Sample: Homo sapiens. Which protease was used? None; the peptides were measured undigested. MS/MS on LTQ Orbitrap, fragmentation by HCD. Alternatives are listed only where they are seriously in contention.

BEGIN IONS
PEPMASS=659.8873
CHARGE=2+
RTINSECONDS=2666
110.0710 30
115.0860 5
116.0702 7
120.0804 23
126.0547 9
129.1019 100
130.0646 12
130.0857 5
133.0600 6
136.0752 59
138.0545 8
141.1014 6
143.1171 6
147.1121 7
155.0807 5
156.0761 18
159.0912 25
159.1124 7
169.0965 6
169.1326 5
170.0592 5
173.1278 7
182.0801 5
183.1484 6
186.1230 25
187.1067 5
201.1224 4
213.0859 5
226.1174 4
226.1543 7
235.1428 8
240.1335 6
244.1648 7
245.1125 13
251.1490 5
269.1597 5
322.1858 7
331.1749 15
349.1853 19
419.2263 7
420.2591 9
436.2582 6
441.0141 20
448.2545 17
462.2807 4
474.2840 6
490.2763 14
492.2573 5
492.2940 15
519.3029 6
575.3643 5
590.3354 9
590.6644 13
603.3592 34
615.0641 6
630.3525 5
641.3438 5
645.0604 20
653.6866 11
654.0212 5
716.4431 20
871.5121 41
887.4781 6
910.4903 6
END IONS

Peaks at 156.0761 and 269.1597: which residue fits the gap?
It works out to 113.0836, which fits leucine or isoleucine (L/I) (residue mass 113.0841).

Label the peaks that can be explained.
m/z 110.0710: Imm-H
m/z 136.0752: Imm-Y
m/z 156.0761: y1
m/z 169.0965: b2-17
m/z 186.1230: b2
m/z 251.1490: y2-18
m/z 269.1597: y2
m/z 322.1858: internal IAH
m/z 331.1749: b3-18
m/z 349.1853: b3
m/z 420.2591: a4
m/z 436.2582: y8^2
m/z 448.2545: b4
m/z 490.2763: internal PAIAH
m/z 519.3029: y4
m/z 590.3354: y5
m/z 603.3592: internal PAIAHL
m/z 871.5121: y8

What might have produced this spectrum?
1. GKYVPAIAHLIH [high]

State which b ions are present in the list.
b2, b3 and b4.

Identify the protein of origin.
Probable serine carboxypeptidase CPVL (CPVL, Q9H3G5), residues 207 to 218.